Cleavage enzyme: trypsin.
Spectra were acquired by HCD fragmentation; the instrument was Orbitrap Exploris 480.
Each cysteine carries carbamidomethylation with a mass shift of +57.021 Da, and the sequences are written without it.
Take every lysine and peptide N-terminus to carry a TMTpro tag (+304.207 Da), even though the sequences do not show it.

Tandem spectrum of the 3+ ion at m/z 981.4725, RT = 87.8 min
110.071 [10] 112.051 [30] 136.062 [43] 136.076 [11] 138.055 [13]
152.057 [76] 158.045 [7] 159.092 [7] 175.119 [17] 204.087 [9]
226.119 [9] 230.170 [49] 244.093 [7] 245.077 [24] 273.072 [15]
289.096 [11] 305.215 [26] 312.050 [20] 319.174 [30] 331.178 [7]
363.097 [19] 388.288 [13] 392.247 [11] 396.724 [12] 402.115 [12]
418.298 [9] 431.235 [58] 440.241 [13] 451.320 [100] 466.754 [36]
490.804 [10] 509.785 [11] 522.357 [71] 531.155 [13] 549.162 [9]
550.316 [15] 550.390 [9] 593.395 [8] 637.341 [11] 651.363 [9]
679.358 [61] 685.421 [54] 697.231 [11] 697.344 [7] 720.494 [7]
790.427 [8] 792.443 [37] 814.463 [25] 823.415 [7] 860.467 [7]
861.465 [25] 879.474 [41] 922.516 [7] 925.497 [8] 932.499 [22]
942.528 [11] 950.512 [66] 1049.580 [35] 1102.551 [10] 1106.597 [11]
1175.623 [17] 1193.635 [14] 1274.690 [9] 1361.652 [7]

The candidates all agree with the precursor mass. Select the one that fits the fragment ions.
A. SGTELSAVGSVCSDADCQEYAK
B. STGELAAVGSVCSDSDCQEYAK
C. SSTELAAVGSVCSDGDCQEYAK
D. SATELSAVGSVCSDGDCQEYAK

(A)
The number of matched b and y ions is 15 for A, 10 for B, 7 for C and 7 for D.

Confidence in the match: 99%
Assignments: 136.076: imm(Y) | 289.096: internal CQ | 305.215: intact tag | 363.097: internal CSD | 392.247: b1 | 451.320: y1 | 522.357: y2 | 550.316: b3 | 651.363: a4 | 679.358: b4 | 685.421: y3 | 792.443: b5 | 814.463: y4 | 861.465: b6-H2O | 879.474: b6 | 922.516: a7 | 925.497: y5-NH3 | 932.499: b7-H2O | 942.528: y5 | 950.512: b7 | 1049.580: b8 | 1102.551: y6 | 1106.597: b9 | 1175.623: b10-H2O | 1193.635: b10 | 1274.690: b11-H2O